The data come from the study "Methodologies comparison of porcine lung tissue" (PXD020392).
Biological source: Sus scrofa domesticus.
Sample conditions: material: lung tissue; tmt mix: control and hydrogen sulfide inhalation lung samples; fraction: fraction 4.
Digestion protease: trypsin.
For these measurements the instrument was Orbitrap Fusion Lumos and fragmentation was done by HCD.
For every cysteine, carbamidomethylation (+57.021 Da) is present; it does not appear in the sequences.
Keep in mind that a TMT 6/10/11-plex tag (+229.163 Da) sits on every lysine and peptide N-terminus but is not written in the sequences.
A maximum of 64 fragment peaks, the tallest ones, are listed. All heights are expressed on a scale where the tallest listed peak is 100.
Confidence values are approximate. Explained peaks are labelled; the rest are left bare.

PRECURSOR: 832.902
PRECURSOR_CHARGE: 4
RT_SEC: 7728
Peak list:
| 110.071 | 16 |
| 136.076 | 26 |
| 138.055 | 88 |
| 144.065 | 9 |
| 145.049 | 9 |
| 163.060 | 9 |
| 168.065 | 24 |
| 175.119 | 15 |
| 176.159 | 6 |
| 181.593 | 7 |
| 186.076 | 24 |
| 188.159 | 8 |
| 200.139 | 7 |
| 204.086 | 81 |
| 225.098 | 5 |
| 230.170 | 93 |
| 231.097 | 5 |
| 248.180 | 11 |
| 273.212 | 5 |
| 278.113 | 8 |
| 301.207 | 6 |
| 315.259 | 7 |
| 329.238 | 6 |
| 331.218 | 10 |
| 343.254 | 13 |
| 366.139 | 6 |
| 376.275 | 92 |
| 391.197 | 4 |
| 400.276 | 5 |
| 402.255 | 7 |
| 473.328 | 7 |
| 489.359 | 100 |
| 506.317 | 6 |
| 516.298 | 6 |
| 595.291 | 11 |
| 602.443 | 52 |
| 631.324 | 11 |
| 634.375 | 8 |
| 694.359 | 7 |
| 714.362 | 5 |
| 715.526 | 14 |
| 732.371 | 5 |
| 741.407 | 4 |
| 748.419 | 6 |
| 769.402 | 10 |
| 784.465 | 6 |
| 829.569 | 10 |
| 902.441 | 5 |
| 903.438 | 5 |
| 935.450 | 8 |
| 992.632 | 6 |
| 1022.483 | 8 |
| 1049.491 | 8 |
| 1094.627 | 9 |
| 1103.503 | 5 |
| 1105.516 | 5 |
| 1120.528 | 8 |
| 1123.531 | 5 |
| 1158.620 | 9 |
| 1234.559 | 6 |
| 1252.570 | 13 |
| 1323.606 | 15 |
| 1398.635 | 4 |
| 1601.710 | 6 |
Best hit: none found
Neutral mass: 3327.579 Da